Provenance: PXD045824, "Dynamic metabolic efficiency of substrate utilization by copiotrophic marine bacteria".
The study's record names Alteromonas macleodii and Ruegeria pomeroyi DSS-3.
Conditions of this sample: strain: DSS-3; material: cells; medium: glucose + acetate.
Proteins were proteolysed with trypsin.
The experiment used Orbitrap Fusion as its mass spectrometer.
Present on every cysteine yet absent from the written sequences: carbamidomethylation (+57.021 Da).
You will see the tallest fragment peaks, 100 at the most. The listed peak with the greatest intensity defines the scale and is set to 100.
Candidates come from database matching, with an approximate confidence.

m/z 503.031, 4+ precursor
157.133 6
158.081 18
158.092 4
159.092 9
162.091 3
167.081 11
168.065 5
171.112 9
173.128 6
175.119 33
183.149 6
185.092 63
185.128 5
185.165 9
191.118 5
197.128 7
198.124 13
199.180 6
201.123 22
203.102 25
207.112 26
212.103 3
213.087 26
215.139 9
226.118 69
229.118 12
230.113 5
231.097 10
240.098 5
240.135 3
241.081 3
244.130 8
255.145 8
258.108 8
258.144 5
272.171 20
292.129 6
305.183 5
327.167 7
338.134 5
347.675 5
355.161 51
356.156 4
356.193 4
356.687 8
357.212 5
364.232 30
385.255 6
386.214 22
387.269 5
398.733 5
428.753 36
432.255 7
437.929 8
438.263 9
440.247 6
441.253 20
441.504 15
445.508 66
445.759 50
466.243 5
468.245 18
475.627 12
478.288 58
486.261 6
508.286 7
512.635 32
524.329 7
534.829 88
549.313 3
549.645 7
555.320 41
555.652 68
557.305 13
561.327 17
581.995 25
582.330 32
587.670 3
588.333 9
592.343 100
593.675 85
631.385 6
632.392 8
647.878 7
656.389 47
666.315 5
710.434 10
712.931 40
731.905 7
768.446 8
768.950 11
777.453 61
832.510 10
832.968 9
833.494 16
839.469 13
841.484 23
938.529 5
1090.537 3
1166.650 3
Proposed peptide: ETPQEIKDLVESVRIPR (very high)
Mods: none; Elemental formula: C87H149N25O29; Theoretical neutral mass: 2008.0953 Da; Backbone bonds with an ion: 13 of 16; Order not fixed by the main ion series: E1-T2, S12-R14
Ions assigned:
ion	m/z
y(1)	175.119
y(2)	272.171
y(3)	385.255
y(6)++	364.232
y(7)++	428.753
y(8)++	478.288
y(9)++	534.829
y(10)++	592.343
y(11)++	656.389
y(11)+++	437.929
y(12)++	712.931
y(12)+++	475.627
y(13)++	777.453
y(14)++	841.484
y(14)+++	561.327
y(15)+++	593.675
y(15)++++	445.508
b(2)	231.097
y(1)-NH3	158.092
y(2)-NH3	255.145
y(4)-NH3	524.329
y(6)-NH3	710.434
y(7)-NH3	839.469
y(10)-NH3	1166.650
y(11)-NH3++	647.878
y(13)-H2O++	768.446
y(14)-NH3++	832.968
b(2)-H2O	213.087
a(2)	203.102
int PQ-CO	198.124
int DL-CO	201.123
int PQ	226.118
int DL	229.118
int QE-CO	230.113
int QE-H2O	240.098
int KD	244.130
int QE	258.108
int TPQ	327.167
int PQE	355.161
int IKD	357.212
int PQEI	468.245
y(11)+++ iso1	438.263
y(15)++++ iso1	445.759
y(13)-H2O++ iso1	768.950